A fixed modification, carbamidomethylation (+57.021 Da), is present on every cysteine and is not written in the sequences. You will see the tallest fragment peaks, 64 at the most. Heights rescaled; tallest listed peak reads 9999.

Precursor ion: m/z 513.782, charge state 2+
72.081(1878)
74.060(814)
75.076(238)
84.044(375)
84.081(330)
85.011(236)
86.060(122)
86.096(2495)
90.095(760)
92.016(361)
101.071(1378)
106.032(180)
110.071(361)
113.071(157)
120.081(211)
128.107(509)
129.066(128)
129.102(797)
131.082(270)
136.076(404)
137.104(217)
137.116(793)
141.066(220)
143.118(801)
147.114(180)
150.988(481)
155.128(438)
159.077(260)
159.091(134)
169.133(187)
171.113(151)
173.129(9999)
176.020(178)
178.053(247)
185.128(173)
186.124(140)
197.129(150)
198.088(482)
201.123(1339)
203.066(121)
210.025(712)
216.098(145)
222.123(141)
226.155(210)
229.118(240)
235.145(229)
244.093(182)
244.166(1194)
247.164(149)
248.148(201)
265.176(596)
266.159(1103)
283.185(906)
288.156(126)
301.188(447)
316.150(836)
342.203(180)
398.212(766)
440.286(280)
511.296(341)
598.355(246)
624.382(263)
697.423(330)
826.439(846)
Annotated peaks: 155.13 is y1, 283.19 is y2, 398.21 is y3, 511.30 is y4, 624.38 is y5, 826.44 is y7, 201.12 is b2, 288.16 is b3, 137.12 is y1-H2O, 265.18 is y2-H2O, 266.16 is y2-NH3, 74.06 is a1, 173.13 is a2, 203.07 is int(SD), 216.10 is int(DQ-CO), 229.12 is int(DL), 244.09 is int(DQ), 316.15 is int(SDL), 342.20 is int(DLI), 72.08 is imm V, 84.04 is imm Q-NH3, 86.10 is imm L/I, 101.07 is imm Q
Sequences that fit:
1. TVSDLIDQK[+8.0142]	99%
PTMs: a heavy SILAC label on K9; Formula: C37[13C]6H75N9[15N]2O17; Calculated mass: 1025.5484 Da; Bonds covered: 7 of 8; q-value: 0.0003; Protein's organism: Homo sapiens; Residues the ladder does not order: T1-V2

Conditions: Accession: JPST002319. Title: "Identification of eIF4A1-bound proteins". Material from Homo sapiens was analysed. The sample: strain: HEK293; material: cells; extract: streptavidin pulldown; silac mix: light naive cells vs heavy SBP-tagged eIF4A1-expressing cells. Protease used: trypsin. Mass spectrometer used: Q Exactive.